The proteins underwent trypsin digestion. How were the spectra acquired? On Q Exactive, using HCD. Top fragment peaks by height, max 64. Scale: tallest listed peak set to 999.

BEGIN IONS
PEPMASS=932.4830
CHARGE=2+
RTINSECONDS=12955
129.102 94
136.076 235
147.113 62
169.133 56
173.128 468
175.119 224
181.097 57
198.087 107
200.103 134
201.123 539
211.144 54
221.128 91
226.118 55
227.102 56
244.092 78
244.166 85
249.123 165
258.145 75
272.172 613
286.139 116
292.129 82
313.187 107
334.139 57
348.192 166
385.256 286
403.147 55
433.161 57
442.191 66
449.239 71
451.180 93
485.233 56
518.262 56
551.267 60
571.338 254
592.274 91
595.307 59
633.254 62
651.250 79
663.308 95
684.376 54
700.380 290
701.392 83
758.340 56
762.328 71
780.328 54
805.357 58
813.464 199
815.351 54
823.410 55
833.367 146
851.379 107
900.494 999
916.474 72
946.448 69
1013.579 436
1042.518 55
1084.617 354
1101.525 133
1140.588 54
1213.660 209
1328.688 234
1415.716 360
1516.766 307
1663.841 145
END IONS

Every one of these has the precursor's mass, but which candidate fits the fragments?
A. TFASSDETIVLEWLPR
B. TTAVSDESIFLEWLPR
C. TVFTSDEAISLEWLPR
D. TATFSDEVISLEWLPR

TVFTSDEAISLEWLPR, candidate C. Looking at matched b and y ions, we get 7 for A, 6 for B, 18 for C and 9 for D.

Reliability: confident, 99%
Peak assignments:
175.119,y_1
272.172,y_2
385.256,y_3
571.338,y_4
700.380,y_5
813.464,y_6
900.494,y_7
1013.579,y_8
1084.617,y_9
1213.660,y_10
1328.688,y_11
1415.716,y_12
1516.766,y_13
1663.841,y_14
201.123,b_2
348.192,b_3
449.239,b_4
851.379,b_8
823.410,y_14-H2O^2
518.262,b_5-H2O
762.328,b_7-H2O
833.367,b_8-H2O
946.448,b_9-H2O
173.128,a_2
211.144,LP internal
221.128,FT-CO internal
249.123,FT internal
403.147,SDEA internal
433.161,TSDE internal
451.180,FTSD internal
701.392,y_5 13C